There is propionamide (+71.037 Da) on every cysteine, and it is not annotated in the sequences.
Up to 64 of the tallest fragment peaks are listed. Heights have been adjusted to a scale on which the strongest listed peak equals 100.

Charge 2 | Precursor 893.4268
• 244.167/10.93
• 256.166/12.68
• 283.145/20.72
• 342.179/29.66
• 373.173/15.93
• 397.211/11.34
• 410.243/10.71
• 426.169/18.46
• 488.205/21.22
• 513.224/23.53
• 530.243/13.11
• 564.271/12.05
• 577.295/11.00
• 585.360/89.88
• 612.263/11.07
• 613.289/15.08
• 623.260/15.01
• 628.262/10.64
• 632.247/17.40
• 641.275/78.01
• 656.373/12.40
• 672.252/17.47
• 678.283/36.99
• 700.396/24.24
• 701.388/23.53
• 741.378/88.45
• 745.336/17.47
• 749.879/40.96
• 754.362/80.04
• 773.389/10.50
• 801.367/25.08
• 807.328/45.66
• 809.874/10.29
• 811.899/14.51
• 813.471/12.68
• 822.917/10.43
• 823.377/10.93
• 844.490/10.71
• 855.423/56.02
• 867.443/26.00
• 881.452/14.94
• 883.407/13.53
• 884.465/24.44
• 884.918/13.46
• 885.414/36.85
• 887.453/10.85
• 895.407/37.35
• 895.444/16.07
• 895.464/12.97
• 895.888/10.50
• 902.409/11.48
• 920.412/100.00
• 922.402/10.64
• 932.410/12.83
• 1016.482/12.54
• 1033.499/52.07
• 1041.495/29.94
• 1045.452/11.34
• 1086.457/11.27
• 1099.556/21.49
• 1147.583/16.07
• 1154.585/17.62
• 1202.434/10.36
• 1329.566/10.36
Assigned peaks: 244.167 (y2); 741.378 (y7); 855.423 (y8); 1041.495 (y9); 1154.585 (y10); 373.173 (b4); 488.205 (b5); 632.247 (b7); 745.336 (b8); 1045.452 (b10); 884.918 (precursor-NH3^2+)
Peptide call: VGESDGSIWNPDGIDPK, probability 90%
Mods: none
Chemical formula: C77H116N20O29
Intensity explained: 19%
Observed mass: 1784.839 Da

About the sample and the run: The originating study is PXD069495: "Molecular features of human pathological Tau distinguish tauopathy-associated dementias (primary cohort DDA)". Organism of origin: Homo sapiens. Experimental condition: material: cerebral cortex; clinical group: chronic traumatic encephalopathy; extract: sarkosyl-insoluble fraction. Digest: trypsin. Acquisition instrument: timsTOF Pro.